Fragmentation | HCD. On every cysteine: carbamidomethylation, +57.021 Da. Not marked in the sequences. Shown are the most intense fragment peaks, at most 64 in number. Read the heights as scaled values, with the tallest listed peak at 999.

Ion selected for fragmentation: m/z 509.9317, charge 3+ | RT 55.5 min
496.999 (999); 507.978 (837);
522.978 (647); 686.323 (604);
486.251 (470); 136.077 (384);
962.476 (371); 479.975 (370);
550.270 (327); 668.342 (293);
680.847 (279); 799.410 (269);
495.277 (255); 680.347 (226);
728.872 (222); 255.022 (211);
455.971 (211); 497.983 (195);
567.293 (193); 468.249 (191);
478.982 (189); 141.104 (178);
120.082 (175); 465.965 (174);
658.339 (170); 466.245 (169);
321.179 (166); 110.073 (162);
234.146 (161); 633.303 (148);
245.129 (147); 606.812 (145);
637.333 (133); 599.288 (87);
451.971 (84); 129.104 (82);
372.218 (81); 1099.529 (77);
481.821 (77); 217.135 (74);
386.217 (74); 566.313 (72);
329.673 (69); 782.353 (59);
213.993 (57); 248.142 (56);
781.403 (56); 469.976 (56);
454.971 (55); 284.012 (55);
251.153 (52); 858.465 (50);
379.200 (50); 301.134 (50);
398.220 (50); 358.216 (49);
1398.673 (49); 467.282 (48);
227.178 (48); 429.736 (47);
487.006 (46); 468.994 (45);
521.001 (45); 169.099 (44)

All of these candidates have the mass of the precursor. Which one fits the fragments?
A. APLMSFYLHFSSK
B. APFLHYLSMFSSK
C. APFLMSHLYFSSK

B (APFLHYLSMFSSK). In terms of matched b and y ions, the counts are 6 for A, 14 for B and 9 for C.

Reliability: 0.99
Fragment assignments:
686.323  y6
486.251  y12^3
136.077  Y immonium
962.476  y8
550.270  y9^2
680.847  y11^2 13C
799.410  y7
495.277  int PFLH
680.347  y11^2
728.872  y12^2
468.249  y4
141.104  a2
120.082  F immonium
658.339  int PFLHY
321.179  y3
110.073  H immonium
234.146  y2
606.812  y10^2
599.288  y5
129.104  y1-H2O
1099.529  y9
566.313  b5
781.403  y7-H2O
398.220  int FLH
358.216  int PFL
169.099  b2